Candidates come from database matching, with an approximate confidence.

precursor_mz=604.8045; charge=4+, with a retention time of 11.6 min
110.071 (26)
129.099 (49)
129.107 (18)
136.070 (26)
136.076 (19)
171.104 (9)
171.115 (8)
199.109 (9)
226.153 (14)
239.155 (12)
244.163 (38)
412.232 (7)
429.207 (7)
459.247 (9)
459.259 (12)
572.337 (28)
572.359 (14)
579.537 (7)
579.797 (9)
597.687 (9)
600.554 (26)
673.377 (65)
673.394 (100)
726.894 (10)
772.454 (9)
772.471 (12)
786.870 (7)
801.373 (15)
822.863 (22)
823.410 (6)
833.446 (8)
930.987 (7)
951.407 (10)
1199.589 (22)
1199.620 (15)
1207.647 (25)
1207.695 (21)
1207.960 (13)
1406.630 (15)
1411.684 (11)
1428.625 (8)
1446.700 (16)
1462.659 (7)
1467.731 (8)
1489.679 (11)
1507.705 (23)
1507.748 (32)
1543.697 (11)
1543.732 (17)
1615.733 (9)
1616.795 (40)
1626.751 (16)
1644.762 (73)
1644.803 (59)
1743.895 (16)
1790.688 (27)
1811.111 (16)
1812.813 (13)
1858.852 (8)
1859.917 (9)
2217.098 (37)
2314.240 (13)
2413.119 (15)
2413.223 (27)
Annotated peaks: 244.163 (y2) | 459.259 (y4) | 572.337 (y5) | 673.394 (y6) | 772.454 (y7) | 726.894 (y13(2+)) | 1859.917 (y16) | 579.537 (y20(4+)) | 199.109 (b2) | 429.207 (b4) | 801.373 (b7) | 1507.705 (b13) | 1644.762 (b14) | 822.863 (b14(2+)) | 226.153 (y2-H2O) | 1489.679 (b13-H2O) | 1626.751 (b14-H2O) | 171.115 (a2) | 600.554 (precursor-NH3(4+)) | 110.071 (H immonium) | 136.076 (Y immonium) | 579.797 (y20(4+) iso1)
Interpretation: TPTEKDEYACRVNHVTLSQPK 0.99
Mods: none
Formula: C103H166N30O35S
Mass error: +1.5 ppm
Matched intensity: 39%
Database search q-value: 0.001
From protein: Beta-2-microglobulin (B2M, P61769)
Protein positions: 91-111
Species: Homo sapiens
Order not shown by the fragments: T3-E4, D6-E7, A9-N13, S18-Q19, P20-K21

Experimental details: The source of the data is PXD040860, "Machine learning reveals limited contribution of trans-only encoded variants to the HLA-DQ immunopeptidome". The biological source of the sample is Homo sapiens. Sample conditions: run type: fraction series; strain: IHW09075; material: HLA-homozygous B lymphoblastoid cells; medium: RPMI with 15% fetal bovine serum and sodium pyruvate; extract: HLA-DQ-bound peptides (SPVL3 antibody affinity eluate); fraction: RP-HPLC fraction 23. The peptides were not produced by a protease digestion step. Instrument of acquisition: TripleTOF 5600.